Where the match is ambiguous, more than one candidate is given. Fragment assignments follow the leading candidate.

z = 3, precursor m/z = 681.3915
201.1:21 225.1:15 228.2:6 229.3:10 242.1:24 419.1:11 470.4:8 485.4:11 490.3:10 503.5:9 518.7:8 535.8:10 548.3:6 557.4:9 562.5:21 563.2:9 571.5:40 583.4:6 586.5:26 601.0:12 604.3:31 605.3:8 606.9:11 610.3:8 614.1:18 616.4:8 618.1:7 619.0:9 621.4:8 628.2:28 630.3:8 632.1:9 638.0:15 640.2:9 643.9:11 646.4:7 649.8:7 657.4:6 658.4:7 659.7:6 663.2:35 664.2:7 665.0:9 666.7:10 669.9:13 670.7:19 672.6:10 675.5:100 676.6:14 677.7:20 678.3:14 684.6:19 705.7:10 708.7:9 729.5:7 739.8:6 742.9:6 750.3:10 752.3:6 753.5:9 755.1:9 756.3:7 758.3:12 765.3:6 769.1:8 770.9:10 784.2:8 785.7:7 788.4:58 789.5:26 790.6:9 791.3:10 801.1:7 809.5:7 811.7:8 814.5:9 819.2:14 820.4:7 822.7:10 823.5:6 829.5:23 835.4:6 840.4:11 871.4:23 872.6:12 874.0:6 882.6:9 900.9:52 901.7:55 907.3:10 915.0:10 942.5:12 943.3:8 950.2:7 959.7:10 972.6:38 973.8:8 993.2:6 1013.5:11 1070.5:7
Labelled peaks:
y5	604.3
y7 +IA	788.4
y9 +AL	972.6
y11²⁺ +AK	586.5
y13²⁺ +ED	708.7
y17²⁺	900.9
b2 +LQ	242.1
b8	871.4
b9 +A	942.5
b10 +K	1070.5
b10²⁺	535.8
b11²⁺ +A	571.5
b13²⁺ +LI	684.6
b15²⁺ +AT	770.9
y6-H2O	657.4
y6-NH3	658.4
b2-NH3	225.1
b6-NH3	610.3
b11-H2O²⁺	562.5
b12-H2O²⁺	619.0
y12²⁺ or y18³⁺	643.9
y5 13C	605.3
y7 13C	789.5
b9 13C	943.3
y9 13C	973.8
ID: LQGTKVEDAKALIATSQLR
Confidence: near certain
Not ruled out: n/a
Modifications: none | Elemental formula: C88H156N26O29 | Intensity explained: 35% | Bond coverage: 10 of 18 | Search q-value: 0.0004

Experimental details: Sample organism: Caenorhabditis elegans. Sample conditions: strain: N2; genotype: wild type; material: whole worms; time: young adult; extract: amyloid enrichment (water-recovered, NaCl-precipitated insoluble fraction). The enzyme used for digestion was trypsin. Precursors were fragmented using HCD; instrument: Orbitrap Fusion Lumos. The fragment scans are low resolution (about ±0.5 m/z).